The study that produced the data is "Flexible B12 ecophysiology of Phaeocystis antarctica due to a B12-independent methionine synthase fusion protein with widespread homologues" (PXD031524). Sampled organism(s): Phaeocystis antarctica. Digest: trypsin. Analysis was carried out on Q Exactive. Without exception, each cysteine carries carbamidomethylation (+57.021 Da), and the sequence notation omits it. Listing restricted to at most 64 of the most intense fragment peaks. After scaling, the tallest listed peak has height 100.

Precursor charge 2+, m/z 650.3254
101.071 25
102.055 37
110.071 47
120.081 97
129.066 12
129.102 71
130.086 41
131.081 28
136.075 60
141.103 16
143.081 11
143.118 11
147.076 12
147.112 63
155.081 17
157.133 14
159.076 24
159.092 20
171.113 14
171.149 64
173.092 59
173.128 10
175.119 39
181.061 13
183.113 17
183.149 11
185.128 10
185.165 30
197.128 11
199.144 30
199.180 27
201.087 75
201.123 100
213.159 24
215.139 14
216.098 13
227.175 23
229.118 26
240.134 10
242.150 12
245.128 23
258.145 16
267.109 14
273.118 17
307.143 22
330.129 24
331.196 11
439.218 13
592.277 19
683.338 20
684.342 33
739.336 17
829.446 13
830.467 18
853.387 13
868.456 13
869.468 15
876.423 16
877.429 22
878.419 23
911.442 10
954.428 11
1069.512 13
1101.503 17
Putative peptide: VVFTNFGDICK (0.99)
Formula: C59H90N14O17S | Precursor error: +2.6 ppm | Intensity explained: 27% | Bond coverage: 6 of 10 | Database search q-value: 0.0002 | Stretches of unproven order: N5-F6, G7-I9
Annotation:
ion	m/z
imm F	120.081
y1-H2O	129.102
y1-NH3	130.086
y1	147.112
a2	171.149
b2	199.144
y2	307.143
y5	592.277
y7	853.387
y8	954.428
y9	1101.503